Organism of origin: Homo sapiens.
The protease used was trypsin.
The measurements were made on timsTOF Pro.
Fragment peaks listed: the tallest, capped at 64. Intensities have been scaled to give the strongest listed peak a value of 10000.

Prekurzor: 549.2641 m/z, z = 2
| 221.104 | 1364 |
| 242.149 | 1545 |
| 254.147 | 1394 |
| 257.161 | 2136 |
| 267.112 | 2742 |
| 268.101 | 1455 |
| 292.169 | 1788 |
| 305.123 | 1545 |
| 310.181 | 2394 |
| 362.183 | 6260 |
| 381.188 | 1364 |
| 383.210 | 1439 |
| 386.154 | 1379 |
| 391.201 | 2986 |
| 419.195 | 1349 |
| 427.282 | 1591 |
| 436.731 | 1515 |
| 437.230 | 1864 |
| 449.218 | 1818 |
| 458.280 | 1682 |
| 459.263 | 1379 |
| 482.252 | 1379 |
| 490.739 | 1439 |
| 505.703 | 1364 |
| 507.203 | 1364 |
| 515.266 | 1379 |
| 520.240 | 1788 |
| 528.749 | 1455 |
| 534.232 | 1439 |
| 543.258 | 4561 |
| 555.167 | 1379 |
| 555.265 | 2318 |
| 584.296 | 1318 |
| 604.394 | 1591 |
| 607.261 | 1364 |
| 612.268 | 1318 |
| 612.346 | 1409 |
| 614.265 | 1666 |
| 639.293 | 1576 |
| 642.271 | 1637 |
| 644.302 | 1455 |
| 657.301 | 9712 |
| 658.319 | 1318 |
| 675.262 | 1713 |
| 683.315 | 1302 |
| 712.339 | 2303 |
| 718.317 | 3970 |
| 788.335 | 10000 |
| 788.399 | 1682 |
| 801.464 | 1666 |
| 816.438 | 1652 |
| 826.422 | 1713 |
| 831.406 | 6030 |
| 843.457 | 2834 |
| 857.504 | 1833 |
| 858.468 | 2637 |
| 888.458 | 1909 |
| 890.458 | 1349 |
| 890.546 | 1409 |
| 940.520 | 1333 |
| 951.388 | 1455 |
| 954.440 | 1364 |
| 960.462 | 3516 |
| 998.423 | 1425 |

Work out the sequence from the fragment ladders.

The precursor at m/z 549.2641, charge 2+, has a neutral mass of 1096.514 Da.

Beginning at water plus a proton (19.018), read the y ions from the C-terminus:
y2 310.181: +291.163 = perhaps K + Y (order unknown)
y4 555.265: +245.084 = perhaps A + C(+71.04), or M + N (order unknown)
y5 718.317: +163.052 = Y
y6 831.406: +113.089 = L/I
y7 960.462: +129.056 = E
Taking the last y ion from MH+ leaves 137.06 = H

From the N-terminus, the b series, with one proton (1.007) as its origin:
b2 267.112: +266.105 = perhaps E + H (order unknown)
b4 543.258: +276.146 = perhaps L/I + Y (order unknown)
b5 657.301: +114.043 = N
b6 788.335: +131.034 = M
b7 951.388: +163.053 = Y
Spacing between the final b ion and MH+ minus water: 128.12 = K

HELYNMYK, calculated mass 1096.501 Da, is the peptide that was matched. These steps cannot tell L from I.

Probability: 99%
Annotated peaks: 267.11 = b2, 292.17 = y2-18, 310.18 = y2, 362.18 = b3-18, 386.15 = b6-17^2, 391.20 = internal LYN, 515.27 = a4, 520.24 = internal ELYN, 543.26 = b4, 555.27 = y4, 639.29 = b5-18, 657.30 = b5, 718.32 = y5, 788.34 = b6, 831.41 = y6, 951.39 = b7, 960.46 = y7